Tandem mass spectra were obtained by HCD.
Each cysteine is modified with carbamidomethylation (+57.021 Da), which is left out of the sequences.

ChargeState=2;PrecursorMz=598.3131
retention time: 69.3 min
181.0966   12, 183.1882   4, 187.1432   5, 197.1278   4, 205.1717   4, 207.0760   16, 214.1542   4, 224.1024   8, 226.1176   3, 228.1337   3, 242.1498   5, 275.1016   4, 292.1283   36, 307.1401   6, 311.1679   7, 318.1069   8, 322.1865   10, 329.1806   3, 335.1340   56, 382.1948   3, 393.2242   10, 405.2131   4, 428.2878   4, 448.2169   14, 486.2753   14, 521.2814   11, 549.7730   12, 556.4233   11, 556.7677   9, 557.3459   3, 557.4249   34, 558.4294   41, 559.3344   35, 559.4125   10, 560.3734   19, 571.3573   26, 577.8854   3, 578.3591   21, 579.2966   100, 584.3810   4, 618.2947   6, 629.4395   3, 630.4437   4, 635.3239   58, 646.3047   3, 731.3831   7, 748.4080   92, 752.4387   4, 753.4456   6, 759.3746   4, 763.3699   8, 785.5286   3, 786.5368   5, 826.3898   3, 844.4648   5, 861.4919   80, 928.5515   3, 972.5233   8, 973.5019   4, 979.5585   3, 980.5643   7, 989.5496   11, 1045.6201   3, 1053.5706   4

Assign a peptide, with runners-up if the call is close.
1. [Carbamyl]-YQILNQAFR 99%

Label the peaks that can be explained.
322.1865 [y2], 393.2242 [y3], 521.2814 [y4], 635.3239 [y5], 748.4080 [y6], 861.4919 [y7], 989.5496 [y8], 207.0760 [b1], 335.1340 [b2], 448.2169 [b3], 618.2947 [y5-NH3], 731.3831 [y6-NH3], 844.4648 [y7-NH3], 972.5233 [y8-NH3], 318.1069 [b2-NH3], 307.1401 [a2], 214.1542 [internal-QI-CO], 228.1337 [internal-LN], 242.1498 [internal-QI]

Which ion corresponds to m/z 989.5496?
m/z 989.5496 represents y8, namely the last 8 residues (QILNQAFR), charge 1+.

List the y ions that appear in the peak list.
y2, y3, y4, y5, y6, y7 and y8.

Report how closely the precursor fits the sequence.
Calc. m/z 598.3146, error -2.4 ppm.